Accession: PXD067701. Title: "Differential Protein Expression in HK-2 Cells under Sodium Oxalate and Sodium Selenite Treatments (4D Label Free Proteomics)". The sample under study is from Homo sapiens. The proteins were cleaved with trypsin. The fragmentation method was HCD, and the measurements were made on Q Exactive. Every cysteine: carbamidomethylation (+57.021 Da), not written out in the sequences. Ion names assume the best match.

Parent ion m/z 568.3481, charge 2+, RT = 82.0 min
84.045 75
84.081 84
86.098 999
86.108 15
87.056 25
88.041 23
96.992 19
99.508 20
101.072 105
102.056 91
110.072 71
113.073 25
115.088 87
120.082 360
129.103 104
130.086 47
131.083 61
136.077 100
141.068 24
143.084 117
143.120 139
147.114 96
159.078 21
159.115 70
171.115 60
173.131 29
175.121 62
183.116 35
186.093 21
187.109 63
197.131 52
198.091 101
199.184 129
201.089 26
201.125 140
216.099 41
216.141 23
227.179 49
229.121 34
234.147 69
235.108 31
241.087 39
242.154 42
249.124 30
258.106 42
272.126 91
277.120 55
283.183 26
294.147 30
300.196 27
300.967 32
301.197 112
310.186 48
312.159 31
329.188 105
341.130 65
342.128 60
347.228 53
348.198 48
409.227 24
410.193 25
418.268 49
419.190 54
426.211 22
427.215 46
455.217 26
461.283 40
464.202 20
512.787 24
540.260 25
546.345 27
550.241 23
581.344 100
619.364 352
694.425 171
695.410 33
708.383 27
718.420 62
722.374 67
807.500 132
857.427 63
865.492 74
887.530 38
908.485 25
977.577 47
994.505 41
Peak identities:
| m/z | ion |
|---|---|
| 147.11 | y1 +K |
| 234.15 | y2 +S |
| 347.23 | y3 +L |
| 418.27 | y4 +A |
| 581.34 | y5 +Y |
| 694.43 | y6 +L |
| 807.50 | y7 +I |
| 159.08 | b2 +GT |
| 216.10 | b3 +G |
| 329.19 | b4 +L |
| 718.42 | b7 +ILY |
| 129.10 | y1-H2O |
| 130.09 | y1-NH3 |
| 141.07 | b2-H2O |
| 198.09 | b3-H2O |
| 131.08 | a2 |
| 461.28 | internal-ILYA |
| 84.08 | imm. K-NH3 |
| 86.10 | imm. L/I |
| 136.08 | imm. Y |
Peptide: GTGLILYALSK
Assignment confidence: 0.99
Modified residues: none
Elemental formula: C53H90N12O15
Monoisotopic mass: 1134.6649 Da
Precursor error: +14.8 ppm
Intensity explained: 39%
Bond coverage: 9 of 10
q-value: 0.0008
From protein: ATP synthase peripheral stalk subunit b, mitochondrial (ATP5PB, P24539)
Species: Homo sapiens
Residues the ladder does not order: G1-T2